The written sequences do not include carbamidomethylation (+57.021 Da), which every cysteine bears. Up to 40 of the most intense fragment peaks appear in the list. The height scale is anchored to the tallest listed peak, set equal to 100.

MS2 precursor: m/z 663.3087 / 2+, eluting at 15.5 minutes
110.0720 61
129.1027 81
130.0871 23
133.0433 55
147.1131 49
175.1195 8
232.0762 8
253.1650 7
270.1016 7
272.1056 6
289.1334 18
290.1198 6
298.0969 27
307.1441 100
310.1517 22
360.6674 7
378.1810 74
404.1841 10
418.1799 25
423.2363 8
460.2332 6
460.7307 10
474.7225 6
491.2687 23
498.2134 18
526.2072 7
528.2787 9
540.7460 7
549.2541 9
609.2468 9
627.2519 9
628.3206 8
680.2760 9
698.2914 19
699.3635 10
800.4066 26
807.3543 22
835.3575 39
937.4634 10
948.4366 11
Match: IDCHTAHIACK - low, 50%; else LDCHTAHIACK - low, 50%
These differ only by I and L, which have the same mass.
Matched peaks for the leading candidate:
110.0720 61 imm. H
129.1027 81 y1-H2O
130.0871 23 y1-NH3
133.0433 55 imm. C(cam)
147.1131 49 y1
175.1195 8 ?
232.0762 8 int. AC
253.1650 7 ?
270.1016 7 int. CH-CO
272.1056 6 ?
289.1334 18 y2-H2O
290.1198 6 y2-NH3
298.0969 27 int. CH
307.1441 100 y2
310.1517 22 int. HTA
360.6674 7 ?
378.1810 74 y3
404.1841 10 ?
418.1799 25 b7++
423.2363 8 int. TAHI
460.2332 6 y8-H2O++
460.7307 10 y8-NH3++
474.7225 6 b8++
491.2687 23 y4
498.2134 18 a4
526.2072 7 b4
528.2787 9 ?
540.7460 7 y9-NH3++
549.2541 9 y9++
609.2468 9 b5-H2O
627.2519 9 b5
628.3206 8 y5
680.2760 9 b6-H2O
698.2914 19 b6
699.3635 10 y6
800.4066 26 y7
807.3543 22 a7
835.3575 39 b7
937.4634 10 y8
948.4366 11 b8

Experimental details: The sample analysed here came from Homo sapiens. Sample conditions: material: lung tissue; clinical group: lung squamous cell carcinoma tumor; method: label-free LC-MS/MS, Q Exactive, basic reversed-phase fractionation; fraction: bRPLC fraction 06. Method used for fragmentation: HCD.